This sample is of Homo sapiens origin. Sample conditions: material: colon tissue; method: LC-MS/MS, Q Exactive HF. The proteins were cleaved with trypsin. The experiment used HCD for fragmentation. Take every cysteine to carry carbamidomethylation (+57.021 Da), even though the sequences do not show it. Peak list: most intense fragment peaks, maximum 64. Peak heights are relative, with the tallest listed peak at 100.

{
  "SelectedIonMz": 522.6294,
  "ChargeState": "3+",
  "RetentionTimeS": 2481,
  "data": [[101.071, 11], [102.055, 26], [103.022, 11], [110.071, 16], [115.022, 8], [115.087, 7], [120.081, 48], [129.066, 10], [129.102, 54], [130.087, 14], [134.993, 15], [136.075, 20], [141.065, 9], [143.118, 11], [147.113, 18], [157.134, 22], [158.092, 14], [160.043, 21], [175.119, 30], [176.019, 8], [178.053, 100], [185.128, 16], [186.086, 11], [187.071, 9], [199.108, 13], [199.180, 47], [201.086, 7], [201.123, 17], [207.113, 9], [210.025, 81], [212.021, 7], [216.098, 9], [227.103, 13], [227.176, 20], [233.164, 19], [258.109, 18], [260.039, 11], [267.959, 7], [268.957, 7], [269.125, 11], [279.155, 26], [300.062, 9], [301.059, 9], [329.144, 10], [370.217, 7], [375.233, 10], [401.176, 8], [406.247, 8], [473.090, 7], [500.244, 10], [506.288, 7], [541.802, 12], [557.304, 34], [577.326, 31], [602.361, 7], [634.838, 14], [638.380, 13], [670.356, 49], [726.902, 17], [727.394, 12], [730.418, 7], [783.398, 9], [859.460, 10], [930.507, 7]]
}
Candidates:
#1 ILADAAAEGVPVRGAR, near certain
Precursor error: -1.4 ppm
Share of listed intensity explained: 27%
Backbone bonds with an ion: 8 of 15
From protein: Protein YIF1B (YIF1B, Q5BJH7)
Neutral mass: 1564.866 Da
Stretches of unproven order: A7-E8, G9-A15
Assignments: y1 175.119, y8 2+ 406.247, y10 2+ 506.288, y11 2+ 541.802, y12 2+ 577.326, y13 2+ 634.838, y14 2+ 670.356, y15 2+ 726.902, b2 227.176, y1-NH3 158.092, a2 199.180, ADA internal 258.109, ADAA internal 329.144, imm E 102.055